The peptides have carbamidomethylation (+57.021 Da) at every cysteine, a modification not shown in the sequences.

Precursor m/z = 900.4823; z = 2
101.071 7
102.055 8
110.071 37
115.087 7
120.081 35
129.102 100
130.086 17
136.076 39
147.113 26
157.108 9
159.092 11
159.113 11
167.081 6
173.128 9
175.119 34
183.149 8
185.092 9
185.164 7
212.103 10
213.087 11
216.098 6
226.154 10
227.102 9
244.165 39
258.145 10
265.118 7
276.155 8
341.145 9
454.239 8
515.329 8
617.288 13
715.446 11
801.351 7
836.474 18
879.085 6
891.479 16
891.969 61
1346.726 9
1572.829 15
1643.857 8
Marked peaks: 175.119 y1 +R | 1346.726 y11 | 1572.829 y13 +PE | 1643.857 y14 +A | 454.239 b4 | 157.108 y1-H2O | 891.479 parent-H2O++ | 891.969 parent-NH3++ | 101.071 imm. Q | 102.055 imm. E | 159.092 imm. W
Top candidate: RAPEVQLMVQSSWLR
Estimated confidence: good, 90%
Elemental formula: C79H130N24O22S | Calculated mass: 1798.9512 Da | Explained intensity: 27% | Bonds covered: 4 of 14

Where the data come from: Proteolysis: trypsin. MS instrument: Q Exactive HF-X.